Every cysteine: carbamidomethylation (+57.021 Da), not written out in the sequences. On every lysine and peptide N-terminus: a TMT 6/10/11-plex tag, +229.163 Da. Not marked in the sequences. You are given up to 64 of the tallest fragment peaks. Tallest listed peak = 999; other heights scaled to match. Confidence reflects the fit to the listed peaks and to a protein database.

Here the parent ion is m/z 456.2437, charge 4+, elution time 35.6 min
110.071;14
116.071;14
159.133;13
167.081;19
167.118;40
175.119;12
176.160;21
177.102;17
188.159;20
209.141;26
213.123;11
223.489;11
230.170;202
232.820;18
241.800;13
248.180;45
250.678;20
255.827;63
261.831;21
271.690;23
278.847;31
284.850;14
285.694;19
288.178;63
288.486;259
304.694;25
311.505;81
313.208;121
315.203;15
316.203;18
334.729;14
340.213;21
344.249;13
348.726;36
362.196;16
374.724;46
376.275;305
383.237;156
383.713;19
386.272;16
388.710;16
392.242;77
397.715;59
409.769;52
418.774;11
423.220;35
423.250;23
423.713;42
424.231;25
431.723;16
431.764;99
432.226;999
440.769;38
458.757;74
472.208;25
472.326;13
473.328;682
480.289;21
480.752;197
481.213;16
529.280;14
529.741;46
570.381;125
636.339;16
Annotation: 376.28 is y_1 +K, 473.33 is y_2 +P, 570.38 is y_3 +P, 285.69 is y_3++, 386.27 is b_1 +R, 271.69 is b_2++ +R, 362.20 is b_3++ +T(+79.97), 241.80 is b_3+++, 397.72 is b_4++ +A, 481.21 is b_5++ +S(+79.97), 529.74 is b_6++ +P, 313.21 is b_3-H3PO4++, 348.73 is b_4-H3PO4++, 388.71 is b_4-H2O++, 432.23 is b_5-H3PO4++, 472.21 is b_5-H2O++, 480.75 is b_6-H3PO4++, 529.28 is b_7-H3PO4++, 230.17 is tag ion
ID: RRT(+79.97)AS(+79.97)PPPPPK
Conf.: 99%
Modifications: phosphorylation on T3 and phosphorylation on S5
Calculated mass: 1820.9469 Da
Error: -0.7 ppm
Share of listed intensity explained: 63%
Backbone bonds with an ion: 9 of 10
Protein: Serine/arginine repetitive matrix protein 1 (SRRM1, Q8IYB3)
Observed mass: 1820.946 Da

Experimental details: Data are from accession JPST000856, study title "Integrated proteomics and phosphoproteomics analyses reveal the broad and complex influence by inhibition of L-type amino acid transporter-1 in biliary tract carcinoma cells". Origin (species): Homo sapiens. Recorded for this sample: strain: KKU-100; material: biliary tract cancer cells; extract: IMAC phosphopeptide enrichment. The peptides result from digestion with trypsin. Instrument = Q Exactive.